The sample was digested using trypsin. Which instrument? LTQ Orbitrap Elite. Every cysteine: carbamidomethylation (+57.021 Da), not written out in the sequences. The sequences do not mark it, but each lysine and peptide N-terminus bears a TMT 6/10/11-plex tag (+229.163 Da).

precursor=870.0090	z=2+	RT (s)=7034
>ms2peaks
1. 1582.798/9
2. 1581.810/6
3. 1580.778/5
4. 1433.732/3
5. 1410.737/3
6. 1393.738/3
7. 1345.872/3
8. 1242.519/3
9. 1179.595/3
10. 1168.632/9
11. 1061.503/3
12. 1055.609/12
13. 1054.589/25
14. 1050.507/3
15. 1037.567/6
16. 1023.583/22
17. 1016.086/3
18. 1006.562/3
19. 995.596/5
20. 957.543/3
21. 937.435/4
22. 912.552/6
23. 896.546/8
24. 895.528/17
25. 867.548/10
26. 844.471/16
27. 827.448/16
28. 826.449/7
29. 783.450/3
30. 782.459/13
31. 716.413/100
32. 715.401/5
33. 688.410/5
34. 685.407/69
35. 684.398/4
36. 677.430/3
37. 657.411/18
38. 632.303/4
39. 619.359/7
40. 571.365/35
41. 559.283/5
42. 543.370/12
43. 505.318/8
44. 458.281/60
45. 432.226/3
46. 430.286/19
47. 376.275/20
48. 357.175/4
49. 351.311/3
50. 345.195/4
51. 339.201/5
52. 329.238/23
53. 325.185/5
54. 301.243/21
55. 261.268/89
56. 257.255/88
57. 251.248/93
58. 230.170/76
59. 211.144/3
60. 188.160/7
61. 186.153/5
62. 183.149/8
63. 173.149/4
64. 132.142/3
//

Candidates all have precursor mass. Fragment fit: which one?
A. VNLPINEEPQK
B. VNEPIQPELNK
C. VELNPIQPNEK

Candidate C, VELNPIQPNEK. b and y ion matches: 2 for A, 4 for B and 10 for C.

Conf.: 0.99
Annotation:
y1 376.275
y2 505.318
y3 619.359
y4 716.413
y5 844.471
b1 329.238
b2 458.281
b3 571.365
b4 685.407
b5 782.459
y5-17 827.448
y10-17 1393.738
a1 301.243
a2 430.286
a3 543.370
a4 657.411
internal PI-28 183.149
internal PI 211.144
internal LNP 325.185
internal PIQ 339.201
internal ELN 357.175
cleaved tag 230.170